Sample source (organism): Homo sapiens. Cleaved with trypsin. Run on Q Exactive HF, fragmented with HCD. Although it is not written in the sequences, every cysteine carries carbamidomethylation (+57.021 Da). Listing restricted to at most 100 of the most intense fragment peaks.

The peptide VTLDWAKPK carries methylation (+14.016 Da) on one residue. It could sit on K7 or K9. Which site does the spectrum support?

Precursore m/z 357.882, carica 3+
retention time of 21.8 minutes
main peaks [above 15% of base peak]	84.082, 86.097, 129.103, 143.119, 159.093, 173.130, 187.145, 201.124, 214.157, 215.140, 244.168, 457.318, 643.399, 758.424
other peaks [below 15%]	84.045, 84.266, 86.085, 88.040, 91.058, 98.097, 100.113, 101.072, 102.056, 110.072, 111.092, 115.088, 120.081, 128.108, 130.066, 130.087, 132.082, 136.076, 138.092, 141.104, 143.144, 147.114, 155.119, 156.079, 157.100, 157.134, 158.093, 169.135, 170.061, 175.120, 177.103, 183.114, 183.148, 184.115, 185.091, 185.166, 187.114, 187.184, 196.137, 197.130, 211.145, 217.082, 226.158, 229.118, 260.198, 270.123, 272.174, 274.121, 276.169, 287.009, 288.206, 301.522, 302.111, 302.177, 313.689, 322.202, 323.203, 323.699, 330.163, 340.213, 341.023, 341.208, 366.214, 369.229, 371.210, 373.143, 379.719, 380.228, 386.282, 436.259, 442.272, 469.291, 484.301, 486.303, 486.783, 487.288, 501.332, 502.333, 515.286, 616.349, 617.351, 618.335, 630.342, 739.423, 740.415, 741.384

Modification site K7, peptide VTLDWAK[+14.0157]PK. On the basis of y1 at 147.114 and y2 at 244.168, the site that fits is K7, not K9.

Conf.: 0.90
Interpreted peaks: 86.097 = L/I immonium, 758.424 = y6, 643.399 = y5, 201.124 = b2, 129.103 = y1-H2O, 84.082 = K-NH3 immonium, 173.130 = a2, 244.168 = y2, 457.318 = y4, 159.093 = W immonium, 147.114 = y1, 183.114 = b2-H2O, 386.282 = y3, 130.087 = y1-NH3, 436.259 = y7++, 487.288 = y8++ 13C, 379.719 = y6++, 486.783 = y8++, 322.202 = y5++, 313.689 = y5-NH3++, 740.415 = y6-H2O, 226.158 = y2-H2O, 88.040 = D immonium